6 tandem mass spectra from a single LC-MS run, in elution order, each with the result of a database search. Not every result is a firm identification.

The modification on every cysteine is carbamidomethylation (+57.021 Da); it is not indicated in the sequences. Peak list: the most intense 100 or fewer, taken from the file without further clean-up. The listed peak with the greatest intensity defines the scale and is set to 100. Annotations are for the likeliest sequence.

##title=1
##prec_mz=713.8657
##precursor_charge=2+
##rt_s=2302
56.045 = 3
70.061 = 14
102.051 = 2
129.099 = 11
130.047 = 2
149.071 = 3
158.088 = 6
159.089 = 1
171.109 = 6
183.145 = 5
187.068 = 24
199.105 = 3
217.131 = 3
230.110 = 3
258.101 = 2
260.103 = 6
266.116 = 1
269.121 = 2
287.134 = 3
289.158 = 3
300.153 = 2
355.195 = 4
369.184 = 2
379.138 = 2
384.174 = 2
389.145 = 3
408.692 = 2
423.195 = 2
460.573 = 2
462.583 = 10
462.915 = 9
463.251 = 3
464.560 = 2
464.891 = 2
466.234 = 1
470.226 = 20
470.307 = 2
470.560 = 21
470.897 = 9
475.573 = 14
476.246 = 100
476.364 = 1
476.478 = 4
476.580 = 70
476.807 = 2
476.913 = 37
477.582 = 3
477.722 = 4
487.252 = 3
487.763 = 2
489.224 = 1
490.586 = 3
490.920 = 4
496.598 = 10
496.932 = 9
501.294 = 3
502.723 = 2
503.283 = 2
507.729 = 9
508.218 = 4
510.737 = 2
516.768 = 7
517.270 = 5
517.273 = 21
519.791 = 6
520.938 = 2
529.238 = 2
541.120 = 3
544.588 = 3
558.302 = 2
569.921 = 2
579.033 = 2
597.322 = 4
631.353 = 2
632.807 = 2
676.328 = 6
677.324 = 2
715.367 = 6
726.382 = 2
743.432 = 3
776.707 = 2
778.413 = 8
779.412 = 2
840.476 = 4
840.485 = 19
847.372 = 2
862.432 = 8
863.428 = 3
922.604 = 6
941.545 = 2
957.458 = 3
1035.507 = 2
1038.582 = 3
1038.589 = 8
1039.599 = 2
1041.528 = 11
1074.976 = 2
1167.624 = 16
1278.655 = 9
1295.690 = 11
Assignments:
b2: 260.103
y3-H2O: 355.195
b3: 389.145
b8++: 463.251
y9++: 519.791
y6: 743.432
y7: 840.485
y8: 941.545
y9: 1038.582
y10: 1167.624
y11-NH3: 1278.655
y11: 1295.690
Assignment: MQEPTPIKEEPK
Match confidence: probable

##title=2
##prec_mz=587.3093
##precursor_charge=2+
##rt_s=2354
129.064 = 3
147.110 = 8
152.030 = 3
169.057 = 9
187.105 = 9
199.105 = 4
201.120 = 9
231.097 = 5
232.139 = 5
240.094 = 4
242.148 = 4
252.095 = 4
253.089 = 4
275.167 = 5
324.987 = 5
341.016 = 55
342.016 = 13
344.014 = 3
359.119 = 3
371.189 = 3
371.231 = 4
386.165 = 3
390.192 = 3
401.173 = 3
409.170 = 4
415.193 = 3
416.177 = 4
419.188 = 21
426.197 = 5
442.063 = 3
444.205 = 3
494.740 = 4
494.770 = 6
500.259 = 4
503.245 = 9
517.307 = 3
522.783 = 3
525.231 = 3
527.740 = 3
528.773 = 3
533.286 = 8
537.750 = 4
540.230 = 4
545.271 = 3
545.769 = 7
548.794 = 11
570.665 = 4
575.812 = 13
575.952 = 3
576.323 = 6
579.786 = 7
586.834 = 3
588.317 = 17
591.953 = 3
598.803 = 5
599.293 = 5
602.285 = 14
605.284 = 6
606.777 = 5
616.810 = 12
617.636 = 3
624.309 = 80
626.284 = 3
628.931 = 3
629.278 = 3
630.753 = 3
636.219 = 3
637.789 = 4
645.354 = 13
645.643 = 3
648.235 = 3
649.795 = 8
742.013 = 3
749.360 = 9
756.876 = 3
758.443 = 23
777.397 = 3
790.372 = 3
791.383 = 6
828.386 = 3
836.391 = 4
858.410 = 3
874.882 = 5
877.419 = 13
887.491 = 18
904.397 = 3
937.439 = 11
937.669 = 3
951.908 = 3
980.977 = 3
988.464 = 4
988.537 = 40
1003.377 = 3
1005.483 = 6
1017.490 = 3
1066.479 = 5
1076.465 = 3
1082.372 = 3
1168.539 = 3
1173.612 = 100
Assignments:
b2-NH3: 169.057
y3-H2O: 371.231
b4: 416.177
y8++: 494.770
y4: 517.307
y5: 645.354
y6: 758.443
y7: 887.491
y8: 988.537
parent: 1173.612
Assignment: GQTEIQQEIK
Match confidence: secure

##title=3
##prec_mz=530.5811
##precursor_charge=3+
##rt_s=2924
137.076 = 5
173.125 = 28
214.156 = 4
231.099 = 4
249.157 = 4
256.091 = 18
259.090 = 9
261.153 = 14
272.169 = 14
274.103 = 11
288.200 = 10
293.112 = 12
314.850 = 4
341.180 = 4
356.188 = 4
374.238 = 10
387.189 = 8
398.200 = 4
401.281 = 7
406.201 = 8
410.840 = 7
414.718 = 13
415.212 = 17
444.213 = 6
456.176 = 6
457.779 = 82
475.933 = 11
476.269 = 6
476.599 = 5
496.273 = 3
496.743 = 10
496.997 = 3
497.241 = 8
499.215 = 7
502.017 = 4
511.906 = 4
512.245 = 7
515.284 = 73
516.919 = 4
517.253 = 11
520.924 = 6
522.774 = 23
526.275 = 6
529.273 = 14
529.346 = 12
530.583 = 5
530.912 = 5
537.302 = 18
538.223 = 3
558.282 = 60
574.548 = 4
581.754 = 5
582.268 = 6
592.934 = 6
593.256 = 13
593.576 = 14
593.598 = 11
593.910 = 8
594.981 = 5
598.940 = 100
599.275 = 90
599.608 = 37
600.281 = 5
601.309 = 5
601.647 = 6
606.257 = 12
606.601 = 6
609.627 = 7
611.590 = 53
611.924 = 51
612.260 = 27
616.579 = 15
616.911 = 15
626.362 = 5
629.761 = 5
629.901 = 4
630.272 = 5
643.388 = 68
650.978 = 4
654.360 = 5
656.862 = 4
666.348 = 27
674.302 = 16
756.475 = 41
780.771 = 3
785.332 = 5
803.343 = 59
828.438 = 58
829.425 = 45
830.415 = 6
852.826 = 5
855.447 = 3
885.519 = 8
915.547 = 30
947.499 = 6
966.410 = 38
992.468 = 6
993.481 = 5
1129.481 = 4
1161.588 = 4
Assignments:
y2: 272.169
y4: 444.213
b4: 526.275
parent+++: 530.583
b9-NH3: 1129.481
Assignment: FQHINDYIDGDPR
Match confidence: probable

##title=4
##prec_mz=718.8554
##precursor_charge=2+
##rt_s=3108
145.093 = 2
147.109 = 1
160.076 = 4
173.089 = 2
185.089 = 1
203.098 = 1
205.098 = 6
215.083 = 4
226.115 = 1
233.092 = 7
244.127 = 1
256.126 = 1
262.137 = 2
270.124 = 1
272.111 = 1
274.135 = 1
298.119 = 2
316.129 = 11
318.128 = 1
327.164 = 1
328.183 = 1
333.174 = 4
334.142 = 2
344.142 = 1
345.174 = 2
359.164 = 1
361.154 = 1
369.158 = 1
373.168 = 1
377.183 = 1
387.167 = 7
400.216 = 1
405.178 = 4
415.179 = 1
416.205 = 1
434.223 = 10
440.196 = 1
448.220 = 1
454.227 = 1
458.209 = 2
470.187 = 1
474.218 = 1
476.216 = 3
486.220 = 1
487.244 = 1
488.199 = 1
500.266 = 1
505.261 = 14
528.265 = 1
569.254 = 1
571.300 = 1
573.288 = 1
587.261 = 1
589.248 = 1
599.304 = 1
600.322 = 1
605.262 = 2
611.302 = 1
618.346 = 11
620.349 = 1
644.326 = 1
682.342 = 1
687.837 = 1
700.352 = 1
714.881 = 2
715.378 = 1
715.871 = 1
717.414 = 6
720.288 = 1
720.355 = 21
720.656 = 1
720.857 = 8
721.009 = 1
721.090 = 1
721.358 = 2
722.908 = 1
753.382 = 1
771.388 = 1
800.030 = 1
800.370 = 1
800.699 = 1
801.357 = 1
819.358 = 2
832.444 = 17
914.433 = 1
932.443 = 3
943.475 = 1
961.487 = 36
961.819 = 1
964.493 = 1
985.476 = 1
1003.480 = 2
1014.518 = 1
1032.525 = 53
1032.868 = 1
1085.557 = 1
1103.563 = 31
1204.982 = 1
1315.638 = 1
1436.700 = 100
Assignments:
a2: 205.098
b2-H2O: 215.083
b2: 233.092
y2-H2O: 244.127
y2: 262.137
b3-H2O: 316.129
y3: 333.174
b3: 334.142
a4: 377.183
b4-H2O: 387.167
b4: 405.178
int AEDV: 415.179
y4: 434.223
a5: 448.220
b5-H2O: 458.209
b5: 476.216
y5-H2O: 487.244
y5: 505.261
b6-H2O: 587.261
b6: 605.262
y6: 618.346
y13-H2O++: 644.326
b8-H2O: 801.357
b8: 819.358
y8: 832.444
b9-H2O: 914.433
b9: 932.443
y9-H2O: 943.475
y9: 961.487
b10-H2O: 985.476
b10: 1003.480
y10-H2O: 1014.518
y10: 1032.525
y11-H2O: 1085.557
y11: 1103.563
parent: 1436.700
Assignment: MTTAAEDVLATADK
Match confidence: probable

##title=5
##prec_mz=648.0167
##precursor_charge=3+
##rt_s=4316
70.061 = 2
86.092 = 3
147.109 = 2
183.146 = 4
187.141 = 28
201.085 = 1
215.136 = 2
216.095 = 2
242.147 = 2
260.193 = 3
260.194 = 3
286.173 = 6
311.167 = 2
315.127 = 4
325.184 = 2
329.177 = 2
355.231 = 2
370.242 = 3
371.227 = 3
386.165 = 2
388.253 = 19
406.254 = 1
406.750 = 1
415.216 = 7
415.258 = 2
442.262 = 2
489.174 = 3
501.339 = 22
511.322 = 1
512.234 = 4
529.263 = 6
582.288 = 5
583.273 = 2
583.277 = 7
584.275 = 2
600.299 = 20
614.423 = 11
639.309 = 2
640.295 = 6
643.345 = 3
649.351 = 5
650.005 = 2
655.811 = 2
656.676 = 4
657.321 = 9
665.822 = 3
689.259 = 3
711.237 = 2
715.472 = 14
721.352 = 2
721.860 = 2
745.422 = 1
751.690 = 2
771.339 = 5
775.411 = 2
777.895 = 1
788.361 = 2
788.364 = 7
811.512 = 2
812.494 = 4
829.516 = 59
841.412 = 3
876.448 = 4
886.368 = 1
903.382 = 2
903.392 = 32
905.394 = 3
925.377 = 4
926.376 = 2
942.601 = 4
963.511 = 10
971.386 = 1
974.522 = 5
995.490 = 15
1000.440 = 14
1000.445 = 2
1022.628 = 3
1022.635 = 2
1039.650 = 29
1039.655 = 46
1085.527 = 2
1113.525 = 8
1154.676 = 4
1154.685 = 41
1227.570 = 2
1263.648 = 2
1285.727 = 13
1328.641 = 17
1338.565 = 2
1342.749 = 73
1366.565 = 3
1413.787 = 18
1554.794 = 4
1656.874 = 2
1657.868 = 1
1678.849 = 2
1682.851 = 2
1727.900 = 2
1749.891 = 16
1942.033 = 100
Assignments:
a2: 187.141
int AE: 201.085
b2: 215.136
y2: 260.194
b3: 286.173
int AEN: 315.127
y3-H2O: 370.242
y3-NH3: 371.227
int AENA: 386.165
y3: 388.253
y7-H2O++: 406.254
y7-NH3++: 406.750
b4: 415.216
y7++: 415.258
y4: 501.339
y9-H2O++: 511.322
b5-NH3: 512.234
b5: 529.263
b6-H2O: 582.288
b6-NH3: 583.273
b6: 600.299
y5: 614.423
b7-H2O: 639.309
b7-NH3: 640.295
b7: 657.321
y6: 715.472
b8-NH3: 771.339
b8: 788.361
y7-H2O: 811.512
y7-NH3: 812.494
y7: 829.516
b9-NH3: 886.368
b9: 903.392
y8: 942.601
b10: 1000.440
y9-NH3: 1022.628
y9: 1039.650
a11: 1085.527
b11: 1113.525
y10: 1154.676
b12: 1227.570
y11: 1285.727
y12: 1342.749
y13: 1413.787
b15: 1554.794
y15: 1656.874
y15 13C: 1657.868
b16: 1682.851
y16: 1727.900
parent: 1942.033
Assignment: TLAENAGMDPINTLIQLK
Match confidence: secure

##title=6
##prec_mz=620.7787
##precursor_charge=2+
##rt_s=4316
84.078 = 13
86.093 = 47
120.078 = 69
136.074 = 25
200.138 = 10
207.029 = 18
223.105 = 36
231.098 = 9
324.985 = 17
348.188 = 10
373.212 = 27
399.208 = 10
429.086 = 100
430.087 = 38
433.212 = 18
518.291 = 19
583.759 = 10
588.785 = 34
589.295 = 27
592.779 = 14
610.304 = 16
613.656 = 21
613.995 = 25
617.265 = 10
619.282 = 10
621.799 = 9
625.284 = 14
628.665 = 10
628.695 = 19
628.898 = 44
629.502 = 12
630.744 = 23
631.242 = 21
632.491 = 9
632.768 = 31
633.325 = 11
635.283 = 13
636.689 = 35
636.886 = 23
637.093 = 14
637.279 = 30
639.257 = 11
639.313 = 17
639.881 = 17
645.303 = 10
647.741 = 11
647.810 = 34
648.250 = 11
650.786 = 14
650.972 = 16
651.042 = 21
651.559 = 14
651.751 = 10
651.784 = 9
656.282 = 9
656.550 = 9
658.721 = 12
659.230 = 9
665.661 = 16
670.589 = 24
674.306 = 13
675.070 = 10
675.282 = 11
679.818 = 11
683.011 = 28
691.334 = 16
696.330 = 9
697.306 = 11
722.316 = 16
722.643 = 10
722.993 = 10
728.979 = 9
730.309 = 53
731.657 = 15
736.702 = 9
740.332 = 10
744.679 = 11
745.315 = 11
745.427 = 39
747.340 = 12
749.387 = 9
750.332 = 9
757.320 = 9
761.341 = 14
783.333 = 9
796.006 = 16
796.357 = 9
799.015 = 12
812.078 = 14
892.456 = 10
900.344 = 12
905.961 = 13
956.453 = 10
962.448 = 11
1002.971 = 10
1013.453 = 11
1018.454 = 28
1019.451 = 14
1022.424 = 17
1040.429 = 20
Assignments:
y2: 223.105
a2: 231.098
b11: 1018.454
b11 13C: 1019.451
Assignment: EEDGAAGFGALFG
Match confidence: uncertain

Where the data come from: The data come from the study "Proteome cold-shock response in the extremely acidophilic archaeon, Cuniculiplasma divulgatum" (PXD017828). Organism(s): Cuniculiplasma divulgatum. The study asks how the acidophilic archaeon Cuniculiplasma divulgatum responds to a short cold shock. Triplicate exponential cultures grown at 37 °C were split; one half was placed at 0 °C for 3 h while the other half stayed at 37 °C, and intracellular proteomes were compared by label-free quantification. Experimental condition: strain: S5 (JCM 30642T); material: cells; medium: modified DSMZ medium 88. The proteins were cleaved with trypsin.